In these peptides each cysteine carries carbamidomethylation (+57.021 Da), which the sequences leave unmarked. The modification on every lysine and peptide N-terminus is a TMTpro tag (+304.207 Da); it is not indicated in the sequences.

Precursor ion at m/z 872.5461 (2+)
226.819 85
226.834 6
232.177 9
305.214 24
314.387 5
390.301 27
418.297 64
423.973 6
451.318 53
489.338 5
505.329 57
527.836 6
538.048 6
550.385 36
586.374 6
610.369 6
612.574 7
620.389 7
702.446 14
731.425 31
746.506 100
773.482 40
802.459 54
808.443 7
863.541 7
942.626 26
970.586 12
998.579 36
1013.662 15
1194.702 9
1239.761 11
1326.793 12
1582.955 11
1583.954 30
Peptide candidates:
* ISPEAPVPVVK (near certain, 99%)
Modifications: only the fixed ones; Formula: C69[13C]14H140N14[15N]4O21; Intensity explained: 70%; Backbone bonds with an ion: 7 of 10; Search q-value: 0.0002; Measured neutral mass: 1743.078 Da; Residues the ladder does not order: P3-E4, P6-V7, P8-V9
Assigned peaks: 305.21 (cleaved tag), 390.30 (a1), 418.30 (b1), 451.32 (y1), 505.33 (b2), 550.39 (y2), 620.39 (y9^2), 731.43 (b4), 746.51 (y4), 802.46 (b5), 863.54 (parent-H2O^2), 942.63 (y6), 970.59 (a7), 998.58 (b7), 1013.66 (y7), 1194.70 (b9), 1239.76 (y9), 1326.79 (y10)

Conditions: Proteolysis was carried out with trypsin. Data acquired on Orbitrap Fusion Lumos.